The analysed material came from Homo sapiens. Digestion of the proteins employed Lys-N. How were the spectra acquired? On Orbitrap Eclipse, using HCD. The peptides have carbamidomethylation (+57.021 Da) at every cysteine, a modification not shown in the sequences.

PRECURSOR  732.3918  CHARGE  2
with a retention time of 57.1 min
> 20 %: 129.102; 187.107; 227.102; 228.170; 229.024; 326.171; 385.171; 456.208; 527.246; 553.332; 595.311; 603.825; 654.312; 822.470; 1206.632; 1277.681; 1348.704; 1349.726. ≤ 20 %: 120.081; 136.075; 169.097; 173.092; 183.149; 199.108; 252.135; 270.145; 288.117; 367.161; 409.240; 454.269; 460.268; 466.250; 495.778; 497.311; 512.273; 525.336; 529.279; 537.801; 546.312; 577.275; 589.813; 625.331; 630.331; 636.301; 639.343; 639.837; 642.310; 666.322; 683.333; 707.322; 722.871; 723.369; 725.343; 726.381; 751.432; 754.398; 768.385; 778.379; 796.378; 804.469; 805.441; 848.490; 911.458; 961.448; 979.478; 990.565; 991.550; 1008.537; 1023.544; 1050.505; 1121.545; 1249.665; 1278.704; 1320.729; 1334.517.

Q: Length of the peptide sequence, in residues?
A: It has 15 residues.

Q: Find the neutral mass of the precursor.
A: Take the m/z, subtract 1.00728, multiply what remains by 2, and you get 1462.769 Da.

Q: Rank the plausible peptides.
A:
#1 KVPEVPTAPATDAAP (0.99)

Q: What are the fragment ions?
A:
y2-H2O	169.097
int TA	173.092
y2	187.107
int PT	199.108
int PE	227.102
b2	228.170
int PTA-H2O	252.135
int PTA	270.145
int VPE	326.171
int PATD	385.171
b4	454.269
y5-H2O	456.208
b9²⁺	460.268
b10²⁺	495.778
y6-H2O	527.246
b11-NH3²⁺	537.801
b11²⁺	546.312
b5	553.332
b12-NH3²⁺	595.311
b12²⁺	603.825
b13-H2O²⁺	630.331
b13²⁺	639.343
y7	642.310
b7	751.432
y9-H2O	796.378
b8-H2O	804.469
b8-NH3	805.441
b8	822.470
y10	911.458
b10	990.565
y12-H2O	1121.545
b12	1206.632
b13	1277.681
b14	1348.704

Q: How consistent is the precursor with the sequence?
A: The m/z calculates to 732.3907, so the error is +1.6 ppm.

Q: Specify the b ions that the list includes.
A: b2, b4, b5, b7, b8, b9, b10, b11, b12, b13 and b14.

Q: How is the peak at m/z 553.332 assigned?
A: The ion b5 accounts for m/z 553.332: the first 5 residues (KVPEV), charge 1+.